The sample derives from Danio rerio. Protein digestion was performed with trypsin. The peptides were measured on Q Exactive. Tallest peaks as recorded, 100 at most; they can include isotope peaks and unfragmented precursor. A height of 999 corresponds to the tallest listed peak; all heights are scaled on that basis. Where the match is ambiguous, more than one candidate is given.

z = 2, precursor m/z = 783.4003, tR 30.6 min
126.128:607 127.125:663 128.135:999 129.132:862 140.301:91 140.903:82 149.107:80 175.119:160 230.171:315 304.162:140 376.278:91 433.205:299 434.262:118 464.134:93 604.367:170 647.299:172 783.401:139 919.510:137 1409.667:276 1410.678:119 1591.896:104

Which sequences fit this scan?
[TMT6plex]-GFVAVTDVDEER
Match confidence: 99%
Runners-up: none

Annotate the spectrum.
126.13 reporter ion; 127.13 reporter ion; 128.14 reporter ion; 129.13 reporter ion; 175.12 y1; 230.17 whole tag; 304.16 y2; 433.21 y3; 434.26 b2; 604.37 b4; 647.30 y5; 783.40 precursor²⁺; 919.51 b7

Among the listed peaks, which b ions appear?
b2, b4 and b7.

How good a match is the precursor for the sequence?
theoretical_mz=783.4041; error=-4.8 ppm.

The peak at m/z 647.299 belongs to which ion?
The ion y5 gives the peak at m/z 647.299; it corresponds to the last 5 residues (VDEER), charge 1+.

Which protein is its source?
NSFL1 cofactor p47 (nsfl1c, Q5U3U1), residues 10 to 21.